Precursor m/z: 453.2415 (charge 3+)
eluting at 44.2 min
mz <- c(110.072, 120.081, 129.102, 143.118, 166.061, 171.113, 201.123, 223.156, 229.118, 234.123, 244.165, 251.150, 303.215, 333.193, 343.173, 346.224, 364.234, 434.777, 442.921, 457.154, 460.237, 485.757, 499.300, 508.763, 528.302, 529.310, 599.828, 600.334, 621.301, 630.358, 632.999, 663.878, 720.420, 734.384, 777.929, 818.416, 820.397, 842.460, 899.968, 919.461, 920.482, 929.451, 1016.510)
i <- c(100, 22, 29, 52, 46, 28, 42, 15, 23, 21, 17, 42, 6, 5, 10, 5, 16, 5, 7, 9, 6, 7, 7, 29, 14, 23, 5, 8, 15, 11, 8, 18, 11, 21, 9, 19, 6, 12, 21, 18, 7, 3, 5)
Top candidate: LDIPTGMTPERK
Confidence in the match: near certain
Modifications: none
Formula: C58H100N16O19S
Monoisotopic mass: 1356.7071 Da
Error: -3.3 ppm
Bonds covered: 7 of 11
Taxon: Mus musculus
Order not fixed by the main ion series: L1-D2, G6-M7, P9-E10, R11-K12
Ion assignments: y(1)-H2O (129.102), a(2) (201.123), b(2) (229.118), y(2) (303.215), y(8)^2 (460.237), y(9)^2 (508.763), y(4) (529.310), y(5) (630.358), y(7) (818.416), y(8) (919.461), y(9) (1016.510)

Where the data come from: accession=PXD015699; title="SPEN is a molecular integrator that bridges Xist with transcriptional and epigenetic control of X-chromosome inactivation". organism=Mus musculus. Sample details: material: nuclear extract; extract: GFP-trap immunoprecipitate. Proteolytic enzyme: trypsin. Instrument = Q Exactive HF-X; fragmentation = HCD.